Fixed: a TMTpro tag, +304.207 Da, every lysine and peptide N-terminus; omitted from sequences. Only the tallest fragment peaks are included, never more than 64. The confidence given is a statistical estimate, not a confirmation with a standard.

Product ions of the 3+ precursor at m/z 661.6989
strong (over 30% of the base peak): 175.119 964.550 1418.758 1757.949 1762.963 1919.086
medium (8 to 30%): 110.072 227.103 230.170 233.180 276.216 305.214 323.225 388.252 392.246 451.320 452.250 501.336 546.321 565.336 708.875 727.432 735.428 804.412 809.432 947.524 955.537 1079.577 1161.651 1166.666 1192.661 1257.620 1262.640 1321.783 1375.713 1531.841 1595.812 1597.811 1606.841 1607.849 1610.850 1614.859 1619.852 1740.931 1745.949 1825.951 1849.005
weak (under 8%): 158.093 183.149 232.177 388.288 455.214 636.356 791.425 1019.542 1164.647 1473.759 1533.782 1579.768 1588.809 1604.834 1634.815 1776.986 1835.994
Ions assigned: {"y1": 175.119, "y5": 964.550, "y6": 1079.577, "y7": 1192.661, "y9": 1418.758, "y10": 1531.841, "b1": 452.250, "b2": 565.336, "b4": 791.425, "b6": 1019.542, "y1-17": 158.093, "y5-17": 947.524, "b2-64": 501.336, "b4-64": 727.432, "b6-64": 955.537, "int(PEID)": 455.214, "cleaved tag": 305.214}
Best hit: M[+15.9949]LPEIDQNKDR (high, 99%)
Elemental formula: C72[13C]14H145N19[15N]4O27S | Intensity explained: 34% | Cleavages seen: 6 of 10 | Precursor neutral mass: 1982.075 Da

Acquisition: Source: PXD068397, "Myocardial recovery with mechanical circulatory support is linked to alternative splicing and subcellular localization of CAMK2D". Sample organism: Homo sapiens. Proteins were proteolysed with trypsin. The data come from Q Exactive HF-X. The software merged each recognised isotope cluster into one peak at charge 1.